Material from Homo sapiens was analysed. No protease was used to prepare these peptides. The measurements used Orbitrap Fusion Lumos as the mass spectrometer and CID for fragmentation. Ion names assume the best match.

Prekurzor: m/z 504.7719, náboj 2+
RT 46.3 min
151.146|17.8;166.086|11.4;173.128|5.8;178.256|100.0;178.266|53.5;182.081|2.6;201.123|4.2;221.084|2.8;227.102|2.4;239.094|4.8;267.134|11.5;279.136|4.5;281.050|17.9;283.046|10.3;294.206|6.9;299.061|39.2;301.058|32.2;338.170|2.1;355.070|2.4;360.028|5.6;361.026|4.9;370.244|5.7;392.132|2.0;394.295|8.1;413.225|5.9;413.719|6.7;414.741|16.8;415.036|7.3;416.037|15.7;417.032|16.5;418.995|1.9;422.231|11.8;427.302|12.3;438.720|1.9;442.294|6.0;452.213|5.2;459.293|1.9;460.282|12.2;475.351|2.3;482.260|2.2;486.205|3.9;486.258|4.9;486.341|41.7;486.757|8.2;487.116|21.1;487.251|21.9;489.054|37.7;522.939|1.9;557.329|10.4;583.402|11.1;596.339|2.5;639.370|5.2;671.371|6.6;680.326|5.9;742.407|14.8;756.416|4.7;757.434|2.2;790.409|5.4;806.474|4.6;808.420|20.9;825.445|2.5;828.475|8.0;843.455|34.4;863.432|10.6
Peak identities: 166.086 is y1 | 267.134 is y2 | 338.170 is y3 | 452.213 is y4 | 680.326 is y6 | 808.420 is y7 | 201.123 is b2 | 557.329 is b5 | 671.371 is b6 | 742.407 is b7 | 843.455 is b8 | 422.231 is b8(2+) | 790.409 is y7-H2O | 825.445 is b8-H2O | 413.225 is b8-H2O(2+) | 413.719 is b8-NH3(2+) | 173.128 is a2
Putative IDs:
1. SIKDLNATF, 99%
Modifications: none
Molecular formula: C45H73N11O15
Precursor error: +0.5 ppm
Share of listed intensity explained: 21%
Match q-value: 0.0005
Neutral mass: 1007.529 Da